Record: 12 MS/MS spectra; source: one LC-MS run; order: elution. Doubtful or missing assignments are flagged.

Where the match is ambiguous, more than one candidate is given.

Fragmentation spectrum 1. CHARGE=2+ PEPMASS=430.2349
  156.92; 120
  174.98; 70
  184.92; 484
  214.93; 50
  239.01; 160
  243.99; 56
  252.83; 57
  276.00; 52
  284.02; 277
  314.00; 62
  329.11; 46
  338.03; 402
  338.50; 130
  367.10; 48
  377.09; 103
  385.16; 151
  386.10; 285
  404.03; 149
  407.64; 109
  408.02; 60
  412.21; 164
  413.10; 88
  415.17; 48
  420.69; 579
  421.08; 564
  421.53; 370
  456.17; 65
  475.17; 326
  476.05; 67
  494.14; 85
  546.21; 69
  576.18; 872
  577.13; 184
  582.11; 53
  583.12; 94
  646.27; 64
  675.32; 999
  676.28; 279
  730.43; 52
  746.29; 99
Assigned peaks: 174.98 y1 +R, 404.03 y3 +ND, 475.17 y4 +A, 576.18 y5 +T, 675.32 y6 +V, 338.03 y6++, 746.29 y7 +A, 184.92 b2 +LA, 284.02 b3 +V, 385.16 b4 +T, 456.17 b5 +A, 386.10 y3-H2O, 367.10 b4-H2O, 156.92 a2 or y1-H2O, 421.08 prec-H2O++, 476.05 y4 isotope, 577.13 y5 isotope, 676.28 y6 isotope
Sequences that fit: {"LAVTANDR": "highly likely, 95%"}
Mass error: -0.8 ppm
Bond coverage: 6 of 7
Precursor neutral mass: 858.455 Da

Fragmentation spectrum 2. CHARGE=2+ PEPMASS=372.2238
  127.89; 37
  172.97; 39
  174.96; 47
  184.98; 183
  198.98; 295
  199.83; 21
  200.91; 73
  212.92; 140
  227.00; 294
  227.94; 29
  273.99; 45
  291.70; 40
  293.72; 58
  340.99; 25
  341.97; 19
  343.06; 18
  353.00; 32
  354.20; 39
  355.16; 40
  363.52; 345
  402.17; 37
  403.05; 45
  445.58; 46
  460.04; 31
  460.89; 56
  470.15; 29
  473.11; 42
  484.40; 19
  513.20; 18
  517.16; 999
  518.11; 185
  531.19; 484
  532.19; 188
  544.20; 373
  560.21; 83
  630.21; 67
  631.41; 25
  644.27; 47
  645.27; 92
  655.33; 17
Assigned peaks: 174.96 y1 +R, 273.99 y2 +V, 403.05 y3 +E, 460.04 y4 +G, 517.16 y5 +G, 630.21 y6 +L, 227.00 b2 +LL, 340.99 b4 +GG, 470.15 b5 +E, 198.98 a2, 518.11 y5 isotope, 631.41 y6 isotope
Sequences that fit: {"LLGGEVR": "more likely than not, 65%", "LVEAGVR": "less likely, 15%", "VLAGEVR": "less likely, 5%", "something else": "less likely, 15%"}
Precursor neutral mass: 742.433 Da

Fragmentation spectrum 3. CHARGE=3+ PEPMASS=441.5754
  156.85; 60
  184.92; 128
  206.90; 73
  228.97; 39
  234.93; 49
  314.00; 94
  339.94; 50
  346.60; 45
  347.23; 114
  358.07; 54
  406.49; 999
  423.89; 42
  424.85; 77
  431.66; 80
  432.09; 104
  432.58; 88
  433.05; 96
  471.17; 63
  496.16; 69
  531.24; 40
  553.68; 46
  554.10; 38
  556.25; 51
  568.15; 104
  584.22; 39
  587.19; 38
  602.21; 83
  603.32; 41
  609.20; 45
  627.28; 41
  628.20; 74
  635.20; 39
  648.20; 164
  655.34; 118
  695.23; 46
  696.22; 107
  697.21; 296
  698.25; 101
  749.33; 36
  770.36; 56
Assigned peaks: no assignments
Sequences that fit: not identified
Precursor neutral mass: 1321.704 Da

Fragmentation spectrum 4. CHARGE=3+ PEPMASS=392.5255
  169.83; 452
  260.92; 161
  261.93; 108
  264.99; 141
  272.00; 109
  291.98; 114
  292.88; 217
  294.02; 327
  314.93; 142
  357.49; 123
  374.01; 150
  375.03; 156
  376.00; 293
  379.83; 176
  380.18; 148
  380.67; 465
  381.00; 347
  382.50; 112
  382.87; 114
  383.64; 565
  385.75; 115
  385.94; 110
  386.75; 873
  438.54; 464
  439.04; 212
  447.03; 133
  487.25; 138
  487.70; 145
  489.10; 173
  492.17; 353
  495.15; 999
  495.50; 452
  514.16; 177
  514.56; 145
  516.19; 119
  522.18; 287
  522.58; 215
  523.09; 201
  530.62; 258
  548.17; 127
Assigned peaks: no assignments
Sequences that fit: no confident match
Precursor neutral mass: 1174.555 Da

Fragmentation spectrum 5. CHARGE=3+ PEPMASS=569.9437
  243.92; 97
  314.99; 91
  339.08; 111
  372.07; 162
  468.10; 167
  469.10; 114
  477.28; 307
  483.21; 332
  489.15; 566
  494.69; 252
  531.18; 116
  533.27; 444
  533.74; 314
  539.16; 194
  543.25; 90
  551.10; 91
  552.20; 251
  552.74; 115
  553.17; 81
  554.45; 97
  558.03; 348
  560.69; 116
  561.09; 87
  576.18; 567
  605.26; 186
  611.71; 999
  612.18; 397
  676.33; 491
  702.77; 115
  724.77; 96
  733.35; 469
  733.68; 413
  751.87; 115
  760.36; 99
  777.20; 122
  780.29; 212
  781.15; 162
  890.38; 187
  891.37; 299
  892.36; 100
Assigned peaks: 372.07 y3 +PQK, 494.69 y8++, 576.18 y9++ +Y, 612.18 y10++ +A, 676.33 y11++ +E, 733.35 y12++ +N, 339.08 b3-H2O, 539.16 b5-H2O
Sequences that fit: {"EINEAYEMLKDPQK": "highly likely, 90%"}
Mass error: -5.4 ppm
Bond coverage: 6 of 13
Precursor neutral mass: 1706.809 Da

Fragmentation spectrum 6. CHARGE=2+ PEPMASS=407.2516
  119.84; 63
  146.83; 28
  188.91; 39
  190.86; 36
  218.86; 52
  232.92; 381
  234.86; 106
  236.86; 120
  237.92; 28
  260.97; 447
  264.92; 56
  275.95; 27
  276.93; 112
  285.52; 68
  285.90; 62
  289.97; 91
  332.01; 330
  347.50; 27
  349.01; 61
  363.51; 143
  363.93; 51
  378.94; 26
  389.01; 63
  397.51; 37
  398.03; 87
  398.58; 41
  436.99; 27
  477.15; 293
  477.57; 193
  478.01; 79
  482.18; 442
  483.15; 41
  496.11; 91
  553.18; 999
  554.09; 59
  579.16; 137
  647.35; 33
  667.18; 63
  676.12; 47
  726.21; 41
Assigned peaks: no assignments
Sequences that fit: no reliable match
Precursor neutral mass: 812.489 Da

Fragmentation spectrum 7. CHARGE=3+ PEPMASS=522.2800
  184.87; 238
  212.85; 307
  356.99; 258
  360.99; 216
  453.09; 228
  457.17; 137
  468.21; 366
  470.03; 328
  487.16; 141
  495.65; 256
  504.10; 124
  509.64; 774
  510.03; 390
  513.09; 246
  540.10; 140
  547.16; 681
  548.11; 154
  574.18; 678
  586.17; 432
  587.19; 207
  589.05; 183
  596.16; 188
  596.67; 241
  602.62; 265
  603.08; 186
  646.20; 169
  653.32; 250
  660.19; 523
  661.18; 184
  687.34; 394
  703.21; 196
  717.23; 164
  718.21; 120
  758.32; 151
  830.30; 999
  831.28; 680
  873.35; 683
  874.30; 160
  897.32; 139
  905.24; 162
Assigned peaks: no assignments
Sequences that fit: no confident match
Precursor neutral mass: 1563.818 Da

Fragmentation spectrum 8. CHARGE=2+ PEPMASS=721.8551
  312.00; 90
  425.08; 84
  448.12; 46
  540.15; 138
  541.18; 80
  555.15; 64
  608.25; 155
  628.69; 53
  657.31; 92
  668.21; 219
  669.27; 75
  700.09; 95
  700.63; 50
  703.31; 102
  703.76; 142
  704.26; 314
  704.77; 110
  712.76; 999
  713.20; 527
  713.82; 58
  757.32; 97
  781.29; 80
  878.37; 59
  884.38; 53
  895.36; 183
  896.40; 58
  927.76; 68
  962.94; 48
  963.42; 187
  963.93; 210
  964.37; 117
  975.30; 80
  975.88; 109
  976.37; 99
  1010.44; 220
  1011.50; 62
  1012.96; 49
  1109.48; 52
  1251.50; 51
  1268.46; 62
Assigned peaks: no assignments
Sequences that fit: no peptide assigned
Precursor neutral mass: 1441.696 Da

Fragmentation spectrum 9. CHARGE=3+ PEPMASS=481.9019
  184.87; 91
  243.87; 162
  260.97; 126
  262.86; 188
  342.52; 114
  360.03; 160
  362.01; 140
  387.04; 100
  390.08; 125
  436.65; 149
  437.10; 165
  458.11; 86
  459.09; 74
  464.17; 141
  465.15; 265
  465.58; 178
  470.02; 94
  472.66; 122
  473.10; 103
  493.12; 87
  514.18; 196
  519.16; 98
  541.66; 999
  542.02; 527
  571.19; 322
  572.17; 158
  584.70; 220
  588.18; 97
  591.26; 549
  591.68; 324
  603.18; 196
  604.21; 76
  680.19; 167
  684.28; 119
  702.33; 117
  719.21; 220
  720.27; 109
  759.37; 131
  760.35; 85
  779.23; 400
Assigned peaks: no assignments
Sequences that fit: unassigned
Precursor neutral mass: 1442.684 Da

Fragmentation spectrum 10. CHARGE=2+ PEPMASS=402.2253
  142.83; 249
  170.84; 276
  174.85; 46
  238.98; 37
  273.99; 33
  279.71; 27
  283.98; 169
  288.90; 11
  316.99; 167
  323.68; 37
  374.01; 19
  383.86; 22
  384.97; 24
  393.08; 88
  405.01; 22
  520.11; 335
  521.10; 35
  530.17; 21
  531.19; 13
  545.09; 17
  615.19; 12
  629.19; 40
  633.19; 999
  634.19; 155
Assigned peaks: 174.85 y1 +R, 273.99 y2 +V, 405.01 y3 +M, 520.11 y4 +D, 633.19 y5 +L, 316.99 y5++, 170.84 b2 +GI, 283.98 b3 +L, 530.17 b5 +DM, 629.19 b6 +V, 615.19 y5-H2O, 142.83 a2, 393.08 prec-H2O++, 521.10 y4 isotope, 634.19 y5 isotope
Sequences that fit: {"GILDMVR": "highly likely, 95%"}
Mass error: -1.3 ppm
Bond coverage: 5 of 6
Precursor neutral mass: 802.436 Da

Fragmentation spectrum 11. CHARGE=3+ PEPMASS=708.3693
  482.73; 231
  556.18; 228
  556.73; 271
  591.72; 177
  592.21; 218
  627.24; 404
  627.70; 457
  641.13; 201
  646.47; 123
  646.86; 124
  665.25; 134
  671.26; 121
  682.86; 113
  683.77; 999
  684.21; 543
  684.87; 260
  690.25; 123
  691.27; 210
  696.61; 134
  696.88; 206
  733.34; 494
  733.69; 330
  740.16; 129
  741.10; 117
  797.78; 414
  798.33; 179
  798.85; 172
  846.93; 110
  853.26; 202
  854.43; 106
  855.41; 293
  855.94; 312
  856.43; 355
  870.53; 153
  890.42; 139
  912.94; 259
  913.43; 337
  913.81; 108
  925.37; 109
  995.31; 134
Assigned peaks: no assignments
Sequences that fit: no peptide assigned
Precursor neutral mass: 2122.086 Da

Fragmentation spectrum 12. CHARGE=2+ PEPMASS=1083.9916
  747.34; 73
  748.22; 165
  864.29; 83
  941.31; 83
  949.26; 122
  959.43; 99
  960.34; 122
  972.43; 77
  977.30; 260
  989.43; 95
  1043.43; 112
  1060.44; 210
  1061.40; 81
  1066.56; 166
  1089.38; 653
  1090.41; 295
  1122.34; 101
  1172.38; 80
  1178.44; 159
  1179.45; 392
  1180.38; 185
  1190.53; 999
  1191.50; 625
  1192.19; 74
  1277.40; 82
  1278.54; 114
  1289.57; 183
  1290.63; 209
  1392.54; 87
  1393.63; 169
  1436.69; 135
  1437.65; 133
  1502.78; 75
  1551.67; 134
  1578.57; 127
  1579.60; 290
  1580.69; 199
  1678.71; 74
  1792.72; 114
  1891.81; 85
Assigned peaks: 748.22 y6, 1089.38 y9 +PED, 1190.53 y10 +T, 1289.57 y11 +V, 1436.69 y12 +F, 1551.67 y13 +D, 977.30 b9, 1172.38 y10-H2O, 959.43 b9-H2O, 960.34 b9-NH3, 1060.44 b10-H2O, 1090.41 y9 isotope, 1191.50 y10 isotope, 1437.65 y12 isotope
Sequences that fit: {"LSDNDADFVTPEDMLSELR": "about even, 45%", "ISDNDADFVTPEDMLSELR": "about even, 45%"}
Precursor neutral mass: 2165.969 Da

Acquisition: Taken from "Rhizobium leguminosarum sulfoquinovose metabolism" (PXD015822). Derived from Rhizobium cf. leguminosarum. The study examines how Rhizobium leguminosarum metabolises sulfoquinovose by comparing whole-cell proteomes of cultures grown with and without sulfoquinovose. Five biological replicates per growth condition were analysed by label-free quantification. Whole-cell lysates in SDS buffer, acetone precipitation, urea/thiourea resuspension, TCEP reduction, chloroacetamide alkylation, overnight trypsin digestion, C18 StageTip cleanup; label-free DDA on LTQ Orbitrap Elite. Sample details: material: whole cell lysate; treatment: sulfoquinovose. Protein digestion was performed with trypsin. Note that the data were acquired on LTQ Orbitrap Elite with CID fragmentation. Low-resolution MS/MS; allow 0.5 m/z on fragment masses.